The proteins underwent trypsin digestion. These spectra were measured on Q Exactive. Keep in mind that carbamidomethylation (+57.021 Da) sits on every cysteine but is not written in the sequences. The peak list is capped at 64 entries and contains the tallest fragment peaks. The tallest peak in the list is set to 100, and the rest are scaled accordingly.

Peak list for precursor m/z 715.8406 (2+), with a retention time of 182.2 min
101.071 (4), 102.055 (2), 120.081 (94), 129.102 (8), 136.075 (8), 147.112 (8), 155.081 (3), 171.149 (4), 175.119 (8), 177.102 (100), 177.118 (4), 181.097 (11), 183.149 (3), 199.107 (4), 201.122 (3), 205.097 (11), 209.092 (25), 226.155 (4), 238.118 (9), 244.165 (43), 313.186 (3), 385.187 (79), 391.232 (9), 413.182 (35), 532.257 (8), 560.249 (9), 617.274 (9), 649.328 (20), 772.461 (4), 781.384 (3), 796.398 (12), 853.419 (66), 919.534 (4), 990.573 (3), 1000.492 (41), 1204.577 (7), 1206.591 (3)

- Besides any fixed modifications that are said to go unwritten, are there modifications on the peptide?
  No, nothing to report.

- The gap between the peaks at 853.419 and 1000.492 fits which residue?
  For a gap of 147.073, the match is phenylalanine (F), with residue mass 147.068.

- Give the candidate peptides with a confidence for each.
  - EPGFFGFGSNFPK	almost certain

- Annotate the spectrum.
  177.102 (int. GF-CO), 120.081 (imm(F)), 853.419 (y(8)), 244.165 (y(2)), 1000.492 (y(9)), 413.182 (b(4)-H2O), 209.092 (b(2)-H2O), 649.328 (y(6)), 796.398 (y(7)), 205.097 (int. GF), 391.232 (y(3)), 560.249 (b(5)-H2O), 617.274 (b(6)-H2O), 129.102 (y(1)-H2O), 147.112 (y(1)), 1204.577 (y(11)), 199.107 (a(2)), 226.155 (y(2)-H2O), 155.081 (int. PG), 102.055 (a(1))

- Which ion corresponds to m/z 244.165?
  m/z 244.165 represents y(2), namely the last 2 residues (PK), charge 1+.

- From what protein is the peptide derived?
  Fucoxanthin chl a/c light-harvesting protein (Lhcr7, B8BYV4, Thalassiosira pseudonana), residues 156 to 168.

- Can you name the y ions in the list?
  y1, y2, y3, y6, y7, y8, y9 and y11.